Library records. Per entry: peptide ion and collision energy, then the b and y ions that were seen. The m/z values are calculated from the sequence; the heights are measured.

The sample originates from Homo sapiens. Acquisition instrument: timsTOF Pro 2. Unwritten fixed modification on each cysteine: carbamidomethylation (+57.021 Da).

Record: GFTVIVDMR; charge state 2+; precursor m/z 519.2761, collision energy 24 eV
306.145;8750 [b3]
405.213;8750 [b4]
421.186;9287 [y3]
518.297;8037 [b5]
520.255;10000 [y4]
633.339;7383 [y5]
732.393;4702 [b7]
732.407;5298 [y6]
833.455;6606 [y7]

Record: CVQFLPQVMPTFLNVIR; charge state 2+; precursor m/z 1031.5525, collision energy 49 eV
388.165;10000 [b3]
535.233;8843 [b4]
614.398;5493 [y5]
648.317;4683 [b5]
761.467;5317 [y6]
959.567;7285 [y8]
1090.608;6533 [y9]
1103.538;1098 [b9]
1414.787;3931 [y12]

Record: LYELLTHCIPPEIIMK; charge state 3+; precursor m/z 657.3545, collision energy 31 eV
391.237;6689 [y3]
406.197;9775 [b3]
504.321;4360 [y4]
619.325;10000 [y10(2+)]
669.849;7671 [y11(2+)]
730.417;3684 [y6]
733.413;3083 [b6]
782.933;4211 [y13(2+)]
827.470;8647 [y7]
847.454;6240 [y14(2+)]
928.986;8047 [y15(2+)]
1030.503;4587 [b8]
1143.587;6016 [b9]

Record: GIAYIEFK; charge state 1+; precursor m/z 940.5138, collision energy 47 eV
294.181;8174 [y2]
405.213;9653 [b4]
423.224;10000 [y3]
647.340;9741 [b6]
699.371;6436 [y5]
770.408;6001 [y6]
794.408;5391 [b7]